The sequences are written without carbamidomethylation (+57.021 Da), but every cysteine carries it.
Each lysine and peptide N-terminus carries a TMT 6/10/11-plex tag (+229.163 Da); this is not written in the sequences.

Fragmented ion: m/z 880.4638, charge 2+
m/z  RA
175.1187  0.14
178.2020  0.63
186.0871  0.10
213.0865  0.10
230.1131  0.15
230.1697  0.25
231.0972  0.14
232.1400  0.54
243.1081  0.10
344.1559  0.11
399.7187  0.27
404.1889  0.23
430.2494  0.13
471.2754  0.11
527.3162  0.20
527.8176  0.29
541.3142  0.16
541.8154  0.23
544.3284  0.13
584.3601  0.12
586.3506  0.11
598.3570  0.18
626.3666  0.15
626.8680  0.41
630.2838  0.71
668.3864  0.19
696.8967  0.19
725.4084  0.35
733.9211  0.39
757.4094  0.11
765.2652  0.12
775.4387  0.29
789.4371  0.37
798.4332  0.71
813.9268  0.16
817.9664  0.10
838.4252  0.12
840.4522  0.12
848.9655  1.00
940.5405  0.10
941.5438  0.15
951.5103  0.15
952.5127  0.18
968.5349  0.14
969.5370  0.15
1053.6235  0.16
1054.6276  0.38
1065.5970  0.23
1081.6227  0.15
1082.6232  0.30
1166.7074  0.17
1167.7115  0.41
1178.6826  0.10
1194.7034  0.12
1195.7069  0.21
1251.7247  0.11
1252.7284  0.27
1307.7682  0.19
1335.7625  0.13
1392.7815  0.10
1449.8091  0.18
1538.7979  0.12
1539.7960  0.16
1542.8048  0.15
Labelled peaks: {"b2+": 430.2494, "b3+": 586.3506, "b5+": 798.4332, "b7+": 968.5349, "b8+": 1081.6227, "b8++": 541.3142, "b9+": 1194.7034, "b10+": 1251.7247, "b10++": 626.3666, "y2-H2O+": 230.1131, "y2-NH3+": 231.0972, "y4-H2O+": 344.1559, "b6-NH3+": 838.4252, "b7-NH3+": 951.5103, "a7+": 940.5405, "a8+": 1053.6235, "a9+": 1166.7074, "whole tag": 230.1697, "b7+ iso1": 969.5370}
Peptide candidates:
1) AERPDGLILGM[Oxidation]GGQT (0.99)
Modifications: oxidation on M11
Precursor mass error: -0.4 ppm
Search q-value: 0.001
From protein: Carbamoyl-phosphate synthase [ammonia], mitochondrial (Cps1, Q8C196)
Organism: Mus musculus
Observed mass: 1758.913 Da
Specificity: one end was not made by the enzyme

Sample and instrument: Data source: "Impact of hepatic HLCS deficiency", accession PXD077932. The sample was taken from Mus musculus. Sample details: run type: fraction series; material: liver; genotype: Hlcs floxed; time: 24 h fasted; tmt mix: eGFP-injected control and iCre-injected Hlcs liver knockout; fraction: 17. Proteins were cut into peptides with trypsin. For these measurements the instrument was Orbitrap Fusion Lumos and fragmentation was done by HCD.